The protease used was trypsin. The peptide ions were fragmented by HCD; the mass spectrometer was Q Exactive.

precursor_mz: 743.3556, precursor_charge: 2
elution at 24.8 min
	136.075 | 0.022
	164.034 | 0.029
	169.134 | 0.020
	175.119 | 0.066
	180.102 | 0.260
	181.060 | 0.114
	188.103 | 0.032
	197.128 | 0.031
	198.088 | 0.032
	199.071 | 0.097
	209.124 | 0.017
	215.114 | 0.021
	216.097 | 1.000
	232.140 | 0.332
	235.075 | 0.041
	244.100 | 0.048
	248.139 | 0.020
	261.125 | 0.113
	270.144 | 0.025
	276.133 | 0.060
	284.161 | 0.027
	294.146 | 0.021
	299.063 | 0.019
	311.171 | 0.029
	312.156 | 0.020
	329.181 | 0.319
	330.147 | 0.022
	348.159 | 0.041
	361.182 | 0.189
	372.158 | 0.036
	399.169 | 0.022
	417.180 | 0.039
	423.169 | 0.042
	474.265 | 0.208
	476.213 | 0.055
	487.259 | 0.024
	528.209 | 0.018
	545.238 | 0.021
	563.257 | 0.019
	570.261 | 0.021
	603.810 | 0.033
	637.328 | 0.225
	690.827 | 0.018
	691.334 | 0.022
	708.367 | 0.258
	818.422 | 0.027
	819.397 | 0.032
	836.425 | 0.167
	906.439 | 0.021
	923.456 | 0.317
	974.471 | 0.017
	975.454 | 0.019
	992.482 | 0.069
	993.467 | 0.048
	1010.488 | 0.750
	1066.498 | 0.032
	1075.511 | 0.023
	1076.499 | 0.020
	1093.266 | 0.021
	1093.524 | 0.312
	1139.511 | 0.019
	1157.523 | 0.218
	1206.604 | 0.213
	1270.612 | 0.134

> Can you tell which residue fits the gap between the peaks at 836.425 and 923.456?
Between the peaks lies a gap of 87.031, matching serine (S), for which the residue mass is 87.032.

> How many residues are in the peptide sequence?
It has 13 residues.

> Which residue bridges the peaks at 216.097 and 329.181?
Gap: 113.084 | Match: leucine or isoleucine (L/I) | Residue mass: 113.084

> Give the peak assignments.
ion	m/z
imm(Y)	136.08
y1	175.12
a2	188.10
b2-H2O	198.09
b2-NH3	199.07
y2-NH3	215.11
b2	216.10
y2	232.14
int(M[Oxidation]S)	235.08
int(LM[Oxidation])	261.13
b3-H2O	311.17
b3-NH3	312.16
b3	329.18
int(LM[Oxidation]S-H2O)	330.15
int(LM[Oxidation]S)	348.16
y3	361.18
y4	474.27
b4	476.21
b5-H2O	545.24
y10-H2O++	570.26
y5	637.33
y12-H2O++	690.83
y6-NH3	691.33
y6	708.37
y7-H2O	818.42
y7-NH3	819.40
y7	836.43
y8	923.46
y9-H2O	992.48
y9-NH3	993.47
y9	1010.49
y10-CH4SO	1093.52
y10-H2O	1139.51
y10	1157.52
y11-CH4SO	1206.60
y11	1270.61

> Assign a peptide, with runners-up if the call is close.
SQLM[Oxidation]SSQAYLEGR
Confidence: 0.99